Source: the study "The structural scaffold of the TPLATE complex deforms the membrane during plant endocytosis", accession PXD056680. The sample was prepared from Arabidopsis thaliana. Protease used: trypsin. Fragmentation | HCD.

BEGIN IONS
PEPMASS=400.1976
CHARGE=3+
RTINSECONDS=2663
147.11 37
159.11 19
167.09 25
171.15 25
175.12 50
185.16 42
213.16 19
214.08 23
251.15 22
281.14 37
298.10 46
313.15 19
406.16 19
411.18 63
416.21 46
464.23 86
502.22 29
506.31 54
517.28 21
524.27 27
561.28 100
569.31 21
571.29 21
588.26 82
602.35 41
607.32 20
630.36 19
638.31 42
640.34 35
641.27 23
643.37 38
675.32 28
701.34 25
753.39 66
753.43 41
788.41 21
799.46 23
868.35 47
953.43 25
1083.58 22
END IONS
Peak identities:
175.12: y1
281.14: y5²⁺
411.18: b3
464.23: y4
524.27: b4
561.28: y5
638.31: b5
675.32: y6
788.41: y7
Interpretation: IC[+57.0215]HLNPSAMR 99%
Calculated mass: 1197.5747 Da
Mass error: -3.1 ppm
Bonds covered: 5 of 9
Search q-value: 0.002
Observed mass: 1197.571 Da
Peptide ends: one end was not made by the enzyme